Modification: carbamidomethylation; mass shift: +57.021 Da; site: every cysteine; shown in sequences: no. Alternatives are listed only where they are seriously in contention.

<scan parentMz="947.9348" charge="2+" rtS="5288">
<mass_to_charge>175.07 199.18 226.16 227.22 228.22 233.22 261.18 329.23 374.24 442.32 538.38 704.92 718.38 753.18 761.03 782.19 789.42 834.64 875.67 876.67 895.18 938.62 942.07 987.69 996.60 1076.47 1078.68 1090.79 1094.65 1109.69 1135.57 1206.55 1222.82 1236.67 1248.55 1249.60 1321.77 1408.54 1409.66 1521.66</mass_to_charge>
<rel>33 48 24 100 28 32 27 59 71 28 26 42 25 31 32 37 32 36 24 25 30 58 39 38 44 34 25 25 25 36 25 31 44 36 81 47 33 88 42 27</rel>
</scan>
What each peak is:
- y(4), 538.38
- y(6), 782.19
- y(8), 1076.47
- y(10), 1248.55
- y(11), 1408.54
- y(11)++, 704.92
- y(12), 1521.66
- b(2), 227.22
- b(3), 374.24
- a(2), 199.18
- p-H2O++, 938.62
- y(10) 13C, 1249.60
- y(11) 13C, 1409.66
Candidate: ILFLCGDYMEDYEVK
Certainty: almost certain
Close rivals: none
Mods: only the fixed ones
Elemental formula: C86H127N17O27S2
Monoisotopic mass: 1893.8529 Da
Share of listed intensity explained: 45%
Backbone bonds with an ion: 7 of 14
Precursor neutral mass: 1893.855 Da

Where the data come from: The sample analysed here came from Arabidopsis thaliana. Experimental condition: material: seedlings; time: 10 days old. Protein digestion was performed with trypsin. For these measurements the instrument was Orbitrap Fusion. Low-resolution MS/MS; allow 0.5 m/z on fragment masses.